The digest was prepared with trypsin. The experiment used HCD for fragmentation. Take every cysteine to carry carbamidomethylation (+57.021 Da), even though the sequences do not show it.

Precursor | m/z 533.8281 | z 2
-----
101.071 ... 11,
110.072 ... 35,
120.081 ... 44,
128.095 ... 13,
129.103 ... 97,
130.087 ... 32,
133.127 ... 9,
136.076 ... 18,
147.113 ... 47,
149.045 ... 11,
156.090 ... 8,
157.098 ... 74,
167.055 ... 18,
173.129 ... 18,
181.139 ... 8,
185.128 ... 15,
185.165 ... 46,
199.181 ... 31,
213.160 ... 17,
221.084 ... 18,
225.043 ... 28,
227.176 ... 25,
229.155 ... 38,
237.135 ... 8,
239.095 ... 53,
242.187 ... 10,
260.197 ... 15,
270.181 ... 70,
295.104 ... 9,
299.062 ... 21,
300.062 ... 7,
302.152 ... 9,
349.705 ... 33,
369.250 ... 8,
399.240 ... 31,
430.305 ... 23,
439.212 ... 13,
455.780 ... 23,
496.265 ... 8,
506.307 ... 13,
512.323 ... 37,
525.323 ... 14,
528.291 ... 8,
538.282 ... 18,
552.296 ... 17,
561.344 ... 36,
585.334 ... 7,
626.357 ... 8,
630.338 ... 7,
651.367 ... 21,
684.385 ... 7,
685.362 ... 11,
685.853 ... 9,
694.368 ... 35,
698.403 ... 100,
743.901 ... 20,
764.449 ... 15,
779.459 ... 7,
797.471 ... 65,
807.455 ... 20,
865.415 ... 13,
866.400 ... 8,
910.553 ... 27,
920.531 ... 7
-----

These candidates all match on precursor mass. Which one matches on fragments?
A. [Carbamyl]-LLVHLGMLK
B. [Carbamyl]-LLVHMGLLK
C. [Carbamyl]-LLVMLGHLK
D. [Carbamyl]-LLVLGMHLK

The answer is [Carbamyl]-LLVHMGLLK, option B. Count the b and y ions that match: 15 for A, 17 for B, 13 for C and 14 for D.

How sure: 99%
Peak labels:
110.07,imm(H)
129.10,a1
130.09,y1-NH3
147.11,y1
157.10,b1
185.17,int(LV-CO)
199.18,int(LL-CO)
213.16,int(LV)
227.18,int(LL)
237.14,int(VH)
242.19,a2
260.20,y2
270.18,b2
302.15,int(MGL)
349.71,y6++
369.25,b3
399.24,y7++
430.31,y4
439.21,int(HMGL)
455.78,y8++
506.31,b4
561.34,y5
694.37,b6
698.40,y6
779.46,a7
797.47,y7
807.46,b7
910.55,y8
920.53,b8